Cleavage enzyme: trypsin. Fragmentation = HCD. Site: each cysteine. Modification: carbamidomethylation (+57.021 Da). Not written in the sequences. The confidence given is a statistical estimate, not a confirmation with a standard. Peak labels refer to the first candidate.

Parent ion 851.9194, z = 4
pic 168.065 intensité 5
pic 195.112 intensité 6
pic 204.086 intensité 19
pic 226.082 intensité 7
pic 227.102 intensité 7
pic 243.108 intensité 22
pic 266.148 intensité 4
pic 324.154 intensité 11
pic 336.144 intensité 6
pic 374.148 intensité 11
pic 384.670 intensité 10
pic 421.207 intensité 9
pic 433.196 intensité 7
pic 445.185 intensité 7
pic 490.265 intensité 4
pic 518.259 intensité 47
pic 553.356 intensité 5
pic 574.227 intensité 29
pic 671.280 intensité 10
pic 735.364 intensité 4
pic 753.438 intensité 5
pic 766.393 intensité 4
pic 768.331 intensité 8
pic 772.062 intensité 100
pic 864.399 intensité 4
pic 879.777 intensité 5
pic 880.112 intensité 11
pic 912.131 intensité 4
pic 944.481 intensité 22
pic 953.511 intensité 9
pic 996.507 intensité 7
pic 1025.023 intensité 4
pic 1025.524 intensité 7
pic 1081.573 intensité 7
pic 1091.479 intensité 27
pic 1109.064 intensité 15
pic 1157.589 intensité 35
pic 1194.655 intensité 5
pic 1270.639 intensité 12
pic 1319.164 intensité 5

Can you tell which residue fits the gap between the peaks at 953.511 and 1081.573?
Gap: 128.062 | Match: glutamine (Q) | Residue mass: 128.059

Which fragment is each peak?
553.356 y(4) | 753.438 y(6) +AE | 953.511 y(8) +AE | 1081.573 y(9) +Q | 1194.655 y(10) +L | 996.507 y(17)^2 | 1025.023 y(18)^2 +G | 1109.064 y(20)^2 +PA | 1157.589 y(21)^2 +P | 772.062 y(21)^3 | 1270.639 y(23)^2 +PE | 1319.164 y(24)^2 +P | 879.777 y(24)^3 | 912.131 y(25)^3 +P | 944.481 y(26)^3 +P | 243.108 b(2) +NQ | 374.148 b(3) +M | 445.185 b(4) +A | 574.227 b(5) +E | 671.280 b(6) +P | 768.331 b(7) +P | 1091.479 b(10) +PPE | 226.082 b(2)-NH3 | 195.112 internal PP | 227.102 internal EP | 266.148 internal PPA | 324.154 internal EPP | 421.207 internal EPPP | 518.259 internal PPPPE | 880.112 y(24)^3 M+1 | 1025.524 y(18)^2 M+1

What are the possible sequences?
NQMAEPPPPEPPAGPSEVEQQLQAEAEHLRK (confident)

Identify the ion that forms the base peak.
The identity of the m/z 772.062 peak is y(21)^3: the last 21 residues (PPAGPSEVEQQLQAEAEHLRK), charge 3+.

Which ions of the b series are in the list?
b2, b3, b4, b5, b6, b7 and b10.